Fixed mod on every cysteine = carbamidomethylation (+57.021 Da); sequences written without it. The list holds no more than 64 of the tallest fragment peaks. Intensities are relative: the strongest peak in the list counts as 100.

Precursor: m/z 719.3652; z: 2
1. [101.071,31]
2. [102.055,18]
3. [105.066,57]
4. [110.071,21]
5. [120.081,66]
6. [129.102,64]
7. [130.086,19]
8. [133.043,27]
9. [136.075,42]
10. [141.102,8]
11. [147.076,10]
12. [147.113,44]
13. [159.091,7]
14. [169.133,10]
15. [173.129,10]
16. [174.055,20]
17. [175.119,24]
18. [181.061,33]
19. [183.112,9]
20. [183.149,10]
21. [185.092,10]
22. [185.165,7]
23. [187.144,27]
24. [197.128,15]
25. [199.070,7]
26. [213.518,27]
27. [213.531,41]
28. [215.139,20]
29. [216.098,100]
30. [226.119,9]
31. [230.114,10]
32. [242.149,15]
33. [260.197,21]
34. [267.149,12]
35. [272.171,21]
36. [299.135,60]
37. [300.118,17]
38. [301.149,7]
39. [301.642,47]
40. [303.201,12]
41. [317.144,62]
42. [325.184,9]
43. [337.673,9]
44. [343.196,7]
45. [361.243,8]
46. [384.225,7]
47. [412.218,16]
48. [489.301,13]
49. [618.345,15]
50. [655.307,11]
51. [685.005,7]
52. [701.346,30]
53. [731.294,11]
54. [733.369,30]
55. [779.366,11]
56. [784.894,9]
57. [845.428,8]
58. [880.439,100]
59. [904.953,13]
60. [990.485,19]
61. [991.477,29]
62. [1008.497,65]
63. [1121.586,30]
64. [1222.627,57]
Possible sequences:
- SQTLQFDEQTLK (near certain)
Mass error: +0.8 ppm; Backbone bonds with an ion: 10 of 11; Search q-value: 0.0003; Measured neutral mass: 1436.716 Da
Fragment matches:
| m/z | ion |
|---|---|
| 101.071 | imm Q |
| 102.055 | imm E |
| 120.081 | imm F |
| 129.102 | y1-H2O |
| 130.086 | y1-NH3 |
| 147.113 | y1 |
| 187.144 | int. TL-CO |
| 197.128 | int. TL-H2O |
| 199.070 | b2-NH3 |
| 215.139 | int. TL |
| 216.098 | b2 |
| 230.114 | int. QT |
| 242.149 | int. LQ |
| 260.197 | y2 |
| 299.135 | b3-H2O |
| 300.118 | b3-NH3 |
| 317.144 | b3 |
| 325.184 | int. QTL-H2O |
| 343.196 | int. QTL |
| 361.243 | y3 |
| 412.218 | b4-H2O |
| 489.301 | y4 |
| 618.345 | y5 |
| 733.369 | y6 |
| 880.439 | y7 |
| 990.485 | y8-H2O |
| 991.477 | y8-NH3 |
| 1008.497 | y8 |
| 1121.586 | y9 |
| 1222.627 | y10 |

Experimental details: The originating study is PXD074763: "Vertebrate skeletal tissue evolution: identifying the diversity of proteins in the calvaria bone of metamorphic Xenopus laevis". The sample was obtained from Xenopus laevis. Sample details: material: calvaria bone (frontoparietal); time: stage NF60 (metamorphic tadpole). Protease used: trypsin. Source instrument: Q Exactive HF-X. Charge deconvolution was applied to those fragments whose charge was readable.